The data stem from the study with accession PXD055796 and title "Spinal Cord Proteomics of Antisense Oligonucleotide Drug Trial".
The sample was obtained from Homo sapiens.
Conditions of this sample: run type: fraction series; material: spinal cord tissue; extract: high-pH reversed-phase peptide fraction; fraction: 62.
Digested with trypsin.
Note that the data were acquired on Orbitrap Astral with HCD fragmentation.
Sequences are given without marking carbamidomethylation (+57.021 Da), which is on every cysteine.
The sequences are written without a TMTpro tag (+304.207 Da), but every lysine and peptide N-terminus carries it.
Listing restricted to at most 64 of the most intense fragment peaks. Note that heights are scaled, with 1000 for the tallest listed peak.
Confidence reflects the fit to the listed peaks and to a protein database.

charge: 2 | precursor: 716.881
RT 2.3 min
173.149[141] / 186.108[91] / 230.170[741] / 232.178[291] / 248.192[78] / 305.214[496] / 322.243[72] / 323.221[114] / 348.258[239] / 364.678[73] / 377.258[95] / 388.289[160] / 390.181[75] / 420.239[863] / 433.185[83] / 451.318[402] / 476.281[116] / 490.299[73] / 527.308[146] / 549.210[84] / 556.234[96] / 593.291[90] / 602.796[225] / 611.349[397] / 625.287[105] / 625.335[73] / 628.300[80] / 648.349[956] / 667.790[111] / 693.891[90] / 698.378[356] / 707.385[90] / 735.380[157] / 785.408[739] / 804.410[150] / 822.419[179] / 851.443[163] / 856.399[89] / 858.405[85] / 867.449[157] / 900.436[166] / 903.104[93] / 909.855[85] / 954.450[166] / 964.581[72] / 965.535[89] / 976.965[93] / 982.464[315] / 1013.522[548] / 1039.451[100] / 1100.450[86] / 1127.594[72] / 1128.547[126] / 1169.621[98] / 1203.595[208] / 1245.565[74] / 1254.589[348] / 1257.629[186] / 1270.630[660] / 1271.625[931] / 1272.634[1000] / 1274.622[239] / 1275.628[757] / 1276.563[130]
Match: DLDSSCK
Estimated confidence: 99%
Chemical formula: C47[13C]14H103N11[15N]4O21S | Explained intensity: 36% | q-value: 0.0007 | From protein: Stress-induced-phosphoprotein 1 (STIP1, P31948) | Organism: Homo sapiens
Matched peaks:
305.214,whole tag
420.239,b1
451.318,y1
611.349,y2
648.349,b3
698.378,y3
707.385,a4
735.380,b4
785.408,y4
804.410,b5-H2O
822.419,b5
900.436,y5
1013.522,y6